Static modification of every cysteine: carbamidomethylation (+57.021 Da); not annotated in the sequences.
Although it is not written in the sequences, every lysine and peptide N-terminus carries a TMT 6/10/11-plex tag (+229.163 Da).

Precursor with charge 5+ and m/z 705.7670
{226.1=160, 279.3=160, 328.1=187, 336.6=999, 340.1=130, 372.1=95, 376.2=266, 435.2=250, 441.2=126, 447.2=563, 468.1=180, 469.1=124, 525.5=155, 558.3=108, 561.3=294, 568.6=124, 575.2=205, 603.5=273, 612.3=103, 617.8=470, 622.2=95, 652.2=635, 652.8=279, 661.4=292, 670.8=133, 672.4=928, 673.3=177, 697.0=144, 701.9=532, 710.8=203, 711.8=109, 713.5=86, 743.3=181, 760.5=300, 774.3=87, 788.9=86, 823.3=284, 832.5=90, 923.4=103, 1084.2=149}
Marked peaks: 336.6 y4^2, 376.2 y1, 447.2 y2, 558.3 y3-NH3, 561.3 b8^2, 575.2 y3, 612.3 b10-H3PO4^2, 617.8 b9^2, 622.2 y9^2, 661.4 b10^2, 670.8 y10^2, 672.4 y4, 673.3 y4+i, 710.8 b11^2, 743.3 y5, 760.5 b12^2, 788.9 b13^2, 832.5 b14^2, 1084.2 b19-H2O^2
Call: RLS(ph)AQGQAISVVGSLSSM(ox)SPLEEEAPQAK (fairly high)
Mods: phosphorylation on S3 and oxidation on M18 | Molecular formula: C141[13C]8H253N38[15N]2O53PS | Calculated monoisotopic mass: 3523.7999 Da | Mass error: -0.4 ppm | Intensity explained: 57% | Taxon: Homo sapiens | Measured neutral mass: 3523.799 Da

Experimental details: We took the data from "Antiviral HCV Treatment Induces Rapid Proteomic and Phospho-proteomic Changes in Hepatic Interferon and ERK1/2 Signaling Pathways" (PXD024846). The sample was sourced from Homo sapiens. Sample conditions: material: liver biopsy; clinical group: chronic hepatitis C virus infection; treatment: before and after direct-acting antiviral therapy mixed in TMT plex. The measurements were made on Orbitrap Fusion. The fragment scans are low resolution (about ±0.5 m/z).